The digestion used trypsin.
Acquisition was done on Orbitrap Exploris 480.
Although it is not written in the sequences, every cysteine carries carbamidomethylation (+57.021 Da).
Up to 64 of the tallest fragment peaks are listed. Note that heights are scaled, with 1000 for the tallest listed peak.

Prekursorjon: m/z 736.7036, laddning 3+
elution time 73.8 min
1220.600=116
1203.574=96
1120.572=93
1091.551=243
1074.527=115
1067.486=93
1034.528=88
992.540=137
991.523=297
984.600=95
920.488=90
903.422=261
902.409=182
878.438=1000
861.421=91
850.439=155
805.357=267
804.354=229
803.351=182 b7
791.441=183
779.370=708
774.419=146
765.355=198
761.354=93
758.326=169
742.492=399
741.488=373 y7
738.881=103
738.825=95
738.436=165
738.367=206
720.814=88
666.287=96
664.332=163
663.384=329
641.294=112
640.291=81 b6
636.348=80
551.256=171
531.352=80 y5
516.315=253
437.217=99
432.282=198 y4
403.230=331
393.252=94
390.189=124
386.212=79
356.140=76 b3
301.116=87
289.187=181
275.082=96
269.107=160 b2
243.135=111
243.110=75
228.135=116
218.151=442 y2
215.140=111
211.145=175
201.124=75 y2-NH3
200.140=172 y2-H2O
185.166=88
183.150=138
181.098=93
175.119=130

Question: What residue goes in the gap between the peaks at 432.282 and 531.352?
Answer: The gap equals 99.070 and corresponds to valine (V), which has a residue mass of 99.068.

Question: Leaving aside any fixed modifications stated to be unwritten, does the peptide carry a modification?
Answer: The answer is no.

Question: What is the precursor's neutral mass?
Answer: The calculation (m/z − 1.00728) × 3 returns 2207.089 Da.

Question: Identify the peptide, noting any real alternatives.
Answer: MHSINGYVYCNQPLVTIAK [0.99]

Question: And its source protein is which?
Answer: Ferroxidase-like protein (FOX1, Q8LL91), residues 1043 to 1061.

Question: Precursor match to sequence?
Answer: Referenced to the computed m/z of 736.7029, the error is +1.0 ppm.